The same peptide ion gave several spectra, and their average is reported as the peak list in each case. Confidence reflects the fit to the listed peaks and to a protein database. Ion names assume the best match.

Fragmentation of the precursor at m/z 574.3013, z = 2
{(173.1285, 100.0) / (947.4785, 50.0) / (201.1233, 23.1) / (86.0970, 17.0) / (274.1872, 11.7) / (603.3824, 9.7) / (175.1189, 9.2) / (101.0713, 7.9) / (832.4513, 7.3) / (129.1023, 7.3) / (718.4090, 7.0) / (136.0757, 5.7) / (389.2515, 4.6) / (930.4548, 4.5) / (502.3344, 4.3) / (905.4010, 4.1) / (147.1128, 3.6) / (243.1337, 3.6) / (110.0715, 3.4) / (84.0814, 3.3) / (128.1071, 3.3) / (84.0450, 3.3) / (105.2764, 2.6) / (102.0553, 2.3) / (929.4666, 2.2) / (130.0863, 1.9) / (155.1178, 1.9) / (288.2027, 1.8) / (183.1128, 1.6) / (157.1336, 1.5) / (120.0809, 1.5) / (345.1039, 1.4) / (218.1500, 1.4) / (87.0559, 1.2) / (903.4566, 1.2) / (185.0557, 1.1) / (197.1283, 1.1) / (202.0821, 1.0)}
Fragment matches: y1 at 175.1189; y2 at 288.2027; y3 at 389.2515; y4 at 502.3344; y5 at 603.3824; y6 at 718.4090; y7 at 832.4513; y8 at 947.4785; b2 at 201.1233; y8-H2O at 929.4666; y8-NH3 at 930.4548; b2-H2O at 183.1128; a2 at 173.1285; int N[+0.9840]ND at 345.1039; imm. L/I at 86.0970; imm. N at 87.0559
Call: TVN[+0.9840]NDTLTIR (prob. 0.95)
Modified residues: deamidation on N3 | Elemental formula: C47H82N14O19 | Monoisotopic mass: 1146.5881 Da | Protein's organism: Escherichia coli | Order not shown by the fragments: T1-V2

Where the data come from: The origin of the sample is Escherichia coli. Fragmented by HCD.